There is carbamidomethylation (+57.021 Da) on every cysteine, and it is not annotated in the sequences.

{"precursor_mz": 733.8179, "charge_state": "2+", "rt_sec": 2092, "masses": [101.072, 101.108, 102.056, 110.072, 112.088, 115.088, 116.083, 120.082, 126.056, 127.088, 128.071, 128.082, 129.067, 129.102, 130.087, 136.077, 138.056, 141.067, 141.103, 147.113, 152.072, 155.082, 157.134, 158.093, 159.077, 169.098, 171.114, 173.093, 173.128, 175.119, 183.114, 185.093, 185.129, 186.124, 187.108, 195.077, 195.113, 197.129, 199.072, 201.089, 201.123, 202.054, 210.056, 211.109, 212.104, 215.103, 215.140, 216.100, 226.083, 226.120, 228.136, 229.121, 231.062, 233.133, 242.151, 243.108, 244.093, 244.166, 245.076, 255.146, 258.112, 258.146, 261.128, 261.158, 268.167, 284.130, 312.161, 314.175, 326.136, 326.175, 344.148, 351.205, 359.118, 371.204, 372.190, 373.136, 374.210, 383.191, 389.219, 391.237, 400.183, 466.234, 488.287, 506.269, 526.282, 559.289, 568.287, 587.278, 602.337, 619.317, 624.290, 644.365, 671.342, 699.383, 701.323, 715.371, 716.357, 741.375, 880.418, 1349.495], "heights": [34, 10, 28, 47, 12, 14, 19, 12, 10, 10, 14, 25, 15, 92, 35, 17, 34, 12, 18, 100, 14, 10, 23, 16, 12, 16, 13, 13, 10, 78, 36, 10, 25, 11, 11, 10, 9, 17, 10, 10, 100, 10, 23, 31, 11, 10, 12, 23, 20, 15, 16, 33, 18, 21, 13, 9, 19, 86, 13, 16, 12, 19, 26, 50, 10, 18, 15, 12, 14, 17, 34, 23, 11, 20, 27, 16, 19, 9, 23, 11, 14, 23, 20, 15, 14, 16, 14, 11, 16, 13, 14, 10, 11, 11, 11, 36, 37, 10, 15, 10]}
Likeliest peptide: EVDDQM(ox)MNVQNK
Match confidence: 70%
Also possible: EVDDQMM(ox)NVQNK, 30%
The peaks do not settle the modification site.
From protein: Tubulin beta chain (ben-1, Q18817) | Protein positions: 325-336 | Organism: Caenorhabditis elegans
Interpreted peaks, assuming the first: y1 (147.11), y2 (261.16), y3 (389.22), y4 (488.29), y5 (602.34), y7 (880.42), b2 (229.12), b3 (344.15), y1-H2O (129.10), y1-NH3 (130.09), y3-NH3 (372.19), b2-H2O (211.11), b3-H2O (326.14), a1 (102.06), a2 (201.12), imm(Q) (101.07), imm(K) (101.11)

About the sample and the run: The study's record names Caenorhabditis elegans and Homo sapiens. Proteolytic enzyme: trypsin. MS instrument: Q Exactive HF | fragmentation: HCD.